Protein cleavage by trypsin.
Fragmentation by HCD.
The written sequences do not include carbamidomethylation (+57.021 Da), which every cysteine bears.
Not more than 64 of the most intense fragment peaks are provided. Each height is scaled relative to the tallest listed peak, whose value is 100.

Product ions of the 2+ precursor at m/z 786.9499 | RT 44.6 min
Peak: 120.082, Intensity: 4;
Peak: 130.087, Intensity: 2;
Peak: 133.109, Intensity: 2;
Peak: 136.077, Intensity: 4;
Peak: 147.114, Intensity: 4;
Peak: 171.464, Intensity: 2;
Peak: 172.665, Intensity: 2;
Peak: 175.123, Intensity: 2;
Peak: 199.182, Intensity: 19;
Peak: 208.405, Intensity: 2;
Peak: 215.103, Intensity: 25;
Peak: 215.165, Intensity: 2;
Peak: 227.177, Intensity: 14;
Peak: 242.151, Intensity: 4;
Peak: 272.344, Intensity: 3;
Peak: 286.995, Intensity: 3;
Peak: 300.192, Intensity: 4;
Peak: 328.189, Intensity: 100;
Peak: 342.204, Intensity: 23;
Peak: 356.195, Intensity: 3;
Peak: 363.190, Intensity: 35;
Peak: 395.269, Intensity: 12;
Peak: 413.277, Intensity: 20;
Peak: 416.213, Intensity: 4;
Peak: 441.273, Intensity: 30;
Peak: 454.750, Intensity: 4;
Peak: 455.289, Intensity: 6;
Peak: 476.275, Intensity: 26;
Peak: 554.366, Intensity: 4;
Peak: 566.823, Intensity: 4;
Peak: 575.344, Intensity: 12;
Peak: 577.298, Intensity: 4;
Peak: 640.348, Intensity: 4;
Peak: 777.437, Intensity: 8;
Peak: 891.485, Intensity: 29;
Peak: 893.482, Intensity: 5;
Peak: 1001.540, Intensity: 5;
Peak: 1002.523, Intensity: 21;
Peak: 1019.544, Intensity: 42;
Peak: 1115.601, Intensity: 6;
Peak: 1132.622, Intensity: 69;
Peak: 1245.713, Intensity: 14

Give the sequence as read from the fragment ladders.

The precursor is at m/z 786.9499, its charge is 2+, and its neutral mass is 1571.885 Da.

From a start of water plus a proton (19.018), the y ions read from the C-terminal end:
y1 147.114: +128.096 = K
y3 363.190: +216.076 = tentatively D + T, or E + S, order unknown
y4 476.275: +113.085 = L/I
y5 575.344: +99.069 = V
y7 777.437: +202.093 = tentatively A + M, or T + T, order unknown
y8 891.485: +114.048 = N
y9 1019.544: +128.059 = Q
y10 1132.622: +113.078 = L/I
y11 1245.713: +113.091 = L/I
MH+ - last y ion: 327.18 = a stretch of undetermined residues

Series: b; read from: N-terminus; start: a proton (1.007):
b2 215.103: +214.096 = tentatively D + V, order unknown
b3 328.189: +113.086 = L/I
b4 441.273: +113.084 = L/I

Partial sequence: [214.096 Da]LLLQN[202.093 Da]VL[216.076 Da]K. L is written for L/I.

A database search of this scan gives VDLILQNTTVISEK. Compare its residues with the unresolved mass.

214.096 Da is VD, whose residues add up to 214.095.
202.093 Da is TT, whose residues add up to 202.095.
216.076 Da is SE, whose residues add up to 216.075.
Peptide mass: 1571.877 Da (calculated).

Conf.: 99%
Fragment matches: 147.114 y1; 363.190 y3; 476.275 y4; 575.344 y5; 777.437 y7; 891.485 y8; 1019.544 y9; 1132.622 y10; 566.823 y10++; 1245.713 y11; 215.103 b2; 328.189 b3; 441.273 b4; 130.087 y1-NH3; 1001.540 y9-H2O; 1002.523 y9-NH3; 1115.601 y10-NH3; 300.192 a3; 413.277 a4; 199.182 int. LI-CO; 227.177 int. LI; 242.151 int. LQ; 342.204 int. DLI; 356.195 int. LQN; 416.213 int. NTTV; 455.289 int. DLIL